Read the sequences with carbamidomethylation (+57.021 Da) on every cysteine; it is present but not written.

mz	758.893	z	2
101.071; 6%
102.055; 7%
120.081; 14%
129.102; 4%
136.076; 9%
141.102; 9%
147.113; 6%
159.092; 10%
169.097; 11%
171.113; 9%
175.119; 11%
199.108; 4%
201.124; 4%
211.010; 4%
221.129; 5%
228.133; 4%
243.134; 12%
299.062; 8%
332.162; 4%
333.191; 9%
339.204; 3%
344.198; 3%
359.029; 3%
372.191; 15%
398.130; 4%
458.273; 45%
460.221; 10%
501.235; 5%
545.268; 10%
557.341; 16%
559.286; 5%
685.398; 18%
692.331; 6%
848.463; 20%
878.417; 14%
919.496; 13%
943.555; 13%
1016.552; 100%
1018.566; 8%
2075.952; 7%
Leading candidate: (pyro)-QFLEPAYQVPVSR
Certainty: near certain
Modifications: cyclisation to pyroglutamate on the N-terminus
Chemical formula: C71H105N17O20
Share of listed intensity explained: 72%
Cleavages seen: 8 of 12
From protein: Paraflagellar rod protein (Tb03.5L5.480, Q580U4)
Position in protein: 52-64
Species: Trypanosoma brucei
Order not fixed by the main ion series: Q1-L3, P10-S12
What each peak is: {"175.119": "y1", "458.273": "y4", "557.341": "y5", "685.398": "y6", "848.463": "y7", "919.496": "y8", "1016.552": "y9", "372.191": "b3", "501.235": "b4", "344.198": "a3", "141.102": "int PA-CO", "169.097": "int PA", "228.133": "int QV", "243.134": "int LE", "332.162": "int PAY", "460.221": "int PAYQ", "559.286": "int PAYQV", "101.071": "Imm-Q", "102.055": "Imm-E", "120.081": "Imm-F", "136.076": "Imm-Y"}

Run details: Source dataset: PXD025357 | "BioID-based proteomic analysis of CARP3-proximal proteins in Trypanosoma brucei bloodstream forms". Material from Trypanosoma brucei was analysed. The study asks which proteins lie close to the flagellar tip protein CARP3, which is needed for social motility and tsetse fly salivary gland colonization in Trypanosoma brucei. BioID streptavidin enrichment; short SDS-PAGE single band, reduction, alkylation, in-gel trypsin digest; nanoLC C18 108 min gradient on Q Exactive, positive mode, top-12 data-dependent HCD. Recorded for this sample: material: cells; time: bloodstream form. Peptides were generated by digestion with trypsin. The mass spectrometer was Q Exactive. Fragments with a clear isotope pattern were recalculated as singly charged ions.